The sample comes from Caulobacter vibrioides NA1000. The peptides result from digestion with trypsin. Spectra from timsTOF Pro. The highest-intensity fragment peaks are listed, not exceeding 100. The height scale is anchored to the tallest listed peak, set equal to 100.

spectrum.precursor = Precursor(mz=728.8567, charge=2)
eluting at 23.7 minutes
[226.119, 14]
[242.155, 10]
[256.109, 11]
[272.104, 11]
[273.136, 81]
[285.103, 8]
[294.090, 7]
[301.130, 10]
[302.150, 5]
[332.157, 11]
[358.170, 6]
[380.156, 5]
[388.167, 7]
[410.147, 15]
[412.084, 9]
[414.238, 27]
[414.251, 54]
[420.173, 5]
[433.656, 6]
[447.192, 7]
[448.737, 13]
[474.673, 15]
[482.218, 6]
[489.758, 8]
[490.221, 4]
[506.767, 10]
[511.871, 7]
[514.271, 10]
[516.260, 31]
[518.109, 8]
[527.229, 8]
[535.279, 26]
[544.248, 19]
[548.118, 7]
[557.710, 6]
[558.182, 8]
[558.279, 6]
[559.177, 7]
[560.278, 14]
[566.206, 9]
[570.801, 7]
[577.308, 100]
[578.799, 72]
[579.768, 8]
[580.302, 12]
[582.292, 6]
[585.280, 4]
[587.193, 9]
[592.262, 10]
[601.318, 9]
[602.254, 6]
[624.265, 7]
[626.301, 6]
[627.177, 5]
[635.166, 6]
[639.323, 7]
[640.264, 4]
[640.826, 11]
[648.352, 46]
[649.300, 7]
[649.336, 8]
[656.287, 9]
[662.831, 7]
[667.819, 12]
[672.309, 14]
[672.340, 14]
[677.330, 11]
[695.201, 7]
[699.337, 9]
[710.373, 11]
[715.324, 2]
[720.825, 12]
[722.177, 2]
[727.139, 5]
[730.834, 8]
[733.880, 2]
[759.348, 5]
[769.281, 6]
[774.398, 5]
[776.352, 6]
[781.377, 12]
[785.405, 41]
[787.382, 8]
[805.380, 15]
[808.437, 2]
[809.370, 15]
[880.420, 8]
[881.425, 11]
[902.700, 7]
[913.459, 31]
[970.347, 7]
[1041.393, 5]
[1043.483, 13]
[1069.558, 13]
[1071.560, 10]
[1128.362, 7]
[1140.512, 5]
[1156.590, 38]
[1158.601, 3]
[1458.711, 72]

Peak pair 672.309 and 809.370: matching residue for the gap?
The residue mass of histidine (H) is 137.059, which matches the gap of 137.061.

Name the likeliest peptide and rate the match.
NWSGVQHAYPAAR 99%

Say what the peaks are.
273.136 a2, 301.130 b2, 388.167 b3, 414.251 y4, 506.767 y9++, 516.260 a5, 527.229 b5-NH3, 535.279 y10++, 544.248 b5, 560.278 y5-NH3, 577.308 y5, 578.799 y11++, 648.352 y6, 662.831 y12-H2O++, 672.309 b6, 781.377 a7, 785.405 y7, 809.370 b7, 880.420 b8, 913.459 y8, 1043.483 b9, 1069.558 y10, 1140.512 b10, 1156.590 y11

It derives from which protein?
FAD-linked oxidoreductase (CCNA_01277, A0A0H3C651), residues 52 to 64.

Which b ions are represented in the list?
b2, b3, b5, b6, b7, b8, b9 and b10.